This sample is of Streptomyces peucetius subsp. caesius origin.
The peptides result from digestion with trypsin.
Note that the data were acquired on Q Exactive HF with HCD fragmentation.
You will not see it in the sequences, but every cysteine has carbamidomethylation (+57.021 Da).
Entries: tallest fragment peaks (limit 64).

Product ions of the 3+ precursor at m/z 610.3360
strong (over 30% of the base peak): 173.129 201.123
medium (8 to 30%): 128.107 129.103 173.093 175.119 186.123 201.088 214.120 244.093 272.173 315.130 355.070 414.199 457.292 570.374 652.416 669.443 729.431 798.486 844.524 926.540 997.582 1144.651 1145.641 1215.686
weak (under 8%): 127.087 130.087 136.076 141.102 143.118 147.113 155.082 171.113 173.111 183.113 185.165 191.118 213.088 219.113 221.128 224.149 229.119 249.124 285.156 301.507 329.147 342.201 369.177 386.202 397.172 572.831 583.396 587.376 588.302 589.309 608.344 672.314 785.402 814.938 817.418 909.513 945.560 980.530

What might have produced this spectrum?
TVAENVAFAQEVIGKPR
ID confidence: 0.99
Other candidates: none in contention

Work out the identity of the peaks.
internal VA-CO 143.118, internal VA 171.113, internal AE-CO 173.093, a2+ 173.129, y1+ 175.119, b2-H2O+ 183.113, internal GK 186.123, internal AF-CO 191.118, internal AE 201.088, b2+ 201.123, internal NV 214.120, internal AF 219.113, internal EV 229.119, internal EN 244.093, y2+ 272.173, internal NVA 285.156, internal AEN 315.130, internal AQE 329.147, internal EVI 342.201, internal VAEN 414.199, y4+ 457.292, y5+ 570.374, y10++ 572.831, y11++ 608.344, y6-NH3+ 652.416, y6+ 669.443, y7+ 798.486, y15++ 814.938, y8-NH3+ 909.513, y8+ 926.540, y9+ 997.582, y10+ 1144.651, y11+ 1215.686

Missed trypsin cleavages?
Zero.

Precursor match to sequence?
The theoretical m/z is 610.3354, which gives an error of +1.0 ppm.